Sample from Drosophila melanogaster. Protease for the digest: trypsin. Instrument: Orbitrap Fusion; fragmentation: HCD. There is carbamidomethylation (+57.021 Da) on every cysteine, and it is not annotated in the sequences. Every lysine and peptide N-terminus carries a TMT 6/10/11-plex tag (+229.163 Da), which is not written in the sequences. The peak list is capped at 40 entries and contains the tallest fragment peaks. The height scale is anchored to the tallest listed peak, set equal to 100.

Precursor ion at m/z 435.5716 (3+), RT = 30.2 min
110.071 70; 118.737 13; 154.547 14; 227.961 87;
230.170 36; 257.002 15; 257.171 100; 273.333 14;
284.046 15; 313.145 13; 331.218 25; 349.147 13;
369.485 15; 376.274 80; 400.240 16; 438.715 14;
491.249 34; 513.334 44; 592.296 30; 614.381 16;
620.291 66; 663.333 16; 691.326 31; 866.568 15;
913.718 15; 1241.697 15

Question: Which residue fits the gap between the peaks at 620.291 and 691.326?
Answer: The gap comes to 71.035. The residue that fits is alanine (A), residue mass 71.037.

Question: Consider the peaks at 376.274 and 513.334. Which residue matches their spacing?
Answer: They sit 137.060 apart, and that matches histidine (H) (residue mass 137.059).

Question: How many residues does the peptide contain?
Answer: Its length is 7 residues.

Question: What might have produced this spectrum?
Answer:
  TCEATHK - secure, 99%

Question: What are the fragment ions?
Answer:
- y1, 376.27
- y2, 513.33
- y2++, 257.17
- y3, 614.38
- b1, 331.22
- b2, 491.25
- b3, 620.29
- b4, 691.33
- a3, 592.30
- a4, 663.33
- imm(H), 110.07
- cleaved tag, 230.17

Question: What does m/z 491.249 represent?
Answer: Ion: b2. m/z: 491.249. Corresponds to the first 2 residues (TC), charge 1+.